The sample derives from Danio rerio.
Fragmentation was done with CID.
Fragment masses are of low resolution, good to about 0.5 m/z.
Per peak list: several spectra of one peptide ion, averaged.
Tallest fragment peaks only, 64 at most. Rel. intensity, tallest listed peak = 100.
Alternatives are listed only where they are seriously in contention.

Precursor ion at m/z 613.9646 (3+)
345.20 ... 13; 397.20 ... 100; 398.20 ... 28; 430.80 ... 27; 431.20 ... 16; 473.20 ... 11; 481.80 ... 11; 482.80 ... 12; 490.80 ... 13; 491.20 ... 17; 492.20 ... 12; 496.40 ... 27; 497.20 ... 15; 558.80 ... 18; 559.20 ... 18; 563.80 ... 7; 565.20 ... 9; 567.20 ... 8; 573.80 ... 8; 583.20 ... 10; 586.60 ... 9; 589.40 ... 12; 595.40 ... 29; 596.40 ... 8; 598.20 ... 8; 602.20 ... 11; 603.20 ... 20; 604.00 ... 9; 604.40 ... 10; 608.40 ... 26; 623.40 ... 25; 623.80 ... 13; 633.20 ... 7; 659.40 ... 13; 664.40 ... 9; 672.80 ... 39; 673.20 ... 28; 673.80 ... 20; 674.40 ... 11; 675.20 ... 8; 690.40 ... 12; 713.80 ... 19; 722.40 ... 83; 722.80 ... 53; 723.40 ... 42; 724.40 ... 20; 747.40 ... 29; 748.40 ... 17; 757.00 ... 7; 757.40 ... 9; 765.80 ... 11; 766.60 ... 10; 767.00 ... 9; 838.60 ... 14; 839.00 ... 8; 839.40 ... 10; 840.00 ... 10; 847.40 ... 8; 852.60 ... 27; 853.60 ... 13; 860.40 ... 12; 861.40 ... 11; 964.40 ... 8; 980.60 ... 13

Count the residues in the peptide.
16 amino acid residues.

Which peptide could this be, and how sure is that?
C(cam)LAEESGLQQEVVSYK - 0.99

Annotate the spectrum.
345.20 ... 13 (b3); 397.20 ... 100 (y3); 398.20 ... 28 (y3+i); 430.80 ... 27 (b8²⁺); 431.20 ... 16 (unknown); 473.20 ... 11 (unknown); 481.80 ... 11 (unknown); 482.80 ... 12 (unknown); 490.80 ... 13 (y8²⁺); 491.20 ... 17 (unknown); 492.20 ... 12 (unknown); 496.40 ... 27 (y4); 497.20 ... 15 (unknown); 558.80 ... 18 (b10²⁺); 559.20 ... 18 (unknown); 563.80 ... 7 (unknown); 565.20 ... 9 (unknown); 567.20 ... 8 (unknown); 573.80 ... 8 (unknown); 583.20 ... 10 (unknown); 586.60 ... 9 (unknown); 589.40 ... 12 (unknown); 595.40 ... 29 (y5); 596.40 ... 8 (y5+i); 598.20 ... 8 (unknown); 602.20 ... 11 (unknown); 603.20 ... 20 (b5); 604.00 ... 9 (unknown); 604.40 ... 10 (unknown); 608.40 ... 26 (unknown); 623.40 ... 25 (b11²⁺); 623.80 ... 13 (unknown); 633.20 ... 7 (unknown); 659.40 ... 13 (unknown); 664.40 ... 9 (unknown); 672.80 ... 39 (b12²⁺); 673.20 ... 28 (unknown); 673.80 ... 20 (unknown); 674.40 ... 11 (unknown); 675.20 ... 8 (unknown); 690.40 ... 12 (b6); 713.80 ... 19 (unknown); 722.40 ... 83 (b13²⁺); 722.80 ... 53 (unknown); 723.40 ... 42 (unknown); 724.40 ... 20 (unknown); 747.40 ... 29 (b7); 748.40 ... 17 (unknown); 757.00 ... 7 (b14-H2O²⁺); 757.40 ... 9 (unknown); 765.80 ... 11 (unknown); 766.60 ... 10 (unknown); 767.00 ... 9 (unknown); 838.60 ... 14 (unknown); 839.00 ... 8 (unknown); 839.40 ... 10 (unknown); 840.00 ... 10 (unknown); 847.40 ... 8 (b15²⁺); 852.60 ... 27 (y7); 853.60 ... 13 (y7+i); 860.40 ... 12 (b8); 861.40 ... 11 (unknown); 964.40 ... 8 (unknown); 980.60 ... 13 (y8)

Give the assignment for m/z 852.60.
The peak at m/z 852.60 is the ion y7, which here means the last 7 residues (QEVVSYK), charge 1+.